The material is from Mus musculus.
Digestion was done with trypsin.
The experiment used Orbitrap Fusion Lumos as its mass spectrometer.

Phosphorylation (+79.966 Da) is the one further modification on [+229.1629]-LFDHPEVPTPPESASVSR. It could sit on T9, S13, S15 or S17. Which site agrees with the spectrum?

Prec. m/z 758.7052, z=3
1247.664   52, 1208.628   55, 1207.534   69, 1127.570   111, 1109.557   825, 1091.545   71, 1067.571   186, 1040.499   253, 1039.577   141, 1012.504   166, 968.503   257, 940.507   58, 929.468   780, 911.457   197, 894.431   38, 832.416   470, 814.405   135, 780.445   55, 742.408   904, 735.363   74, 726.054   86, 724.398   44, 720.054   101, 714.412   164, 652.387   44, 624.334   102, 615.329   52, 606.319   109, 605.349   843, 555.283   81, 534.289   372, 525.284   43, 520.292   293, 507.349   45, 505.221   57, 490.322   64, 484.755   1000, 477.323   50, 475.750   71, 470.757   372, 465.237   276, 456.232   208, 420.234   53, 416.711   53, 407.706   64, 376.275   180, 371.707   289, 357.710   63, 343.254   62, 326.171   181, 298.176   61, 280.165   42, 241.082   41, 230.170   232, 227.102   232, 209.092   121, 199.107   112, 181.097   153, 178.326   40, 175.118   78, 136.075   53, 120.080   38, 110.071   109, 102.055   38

T9 is the modified position, so the peptide reads [+229.1629]-LFDHPEVPT[+79.9663]PPESASVSR. T9 accounts for y9 2+ at 465.237, y8 at 832.416 and y9 at 929.468, which S13 cannot do. The ions y9 2+ at 465.237, y8 at 832.416 and y9 at 929.468 fit T9 and not S15. y9 2+ at 465.237, y8 at 832.416 and y9 at 929.468 will fit T9 but will not fit S17.

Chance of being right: 0.99
Peak assignments: 175.118 -> y1, 606.319 -> y6, 735.363 -> y7, 832.416 -> y8, 416.711 -> y8 2+, 929.468 -> y9, 465.237 -> y9 2+, 1207.534 -> y11, 343.254 -> b1, 490.322 -> b2, 605.349 -> b3, 742.408 -> b4, 371.707 -> b4 2+, 420.234 -> b5 2+, 968.503 -> b6, 484.755 -> b6 2+, 1067.571 -> b7, 534.289 -> b7 2+, 814.405 -> y8-H2O, 407.706 -> y8-H2O 2+, 911.457 -> y9-H2O, 456.232 -> y9-H2O 2+, 1012.504 -> y10-H3PO4, 1109.557 -> y11-H3PO4, 555.283 -> y11-H3PO4 2+, 1208.628 -> y12-H3PO4, 724.398 -> b4-H2O, 475.750 -> b6-H2O 2+, 525.284 -> b7-H2O 2+, 1247.664 -> b9-H3PO4, 624.334 -> b9-H3PO4 2+, 714.412 -> a4, 940.507 -> a6, 1039.577 -> a7, 199.107 -> internal PE-CO, 209.092 -> internal PE-H2O, 227.102 -> internal PE, 326.171 -> internal PEV, 102.055 -> imm E, 110.071 -> imm H, 120.080 -> imm F, 230.170 -> intact tag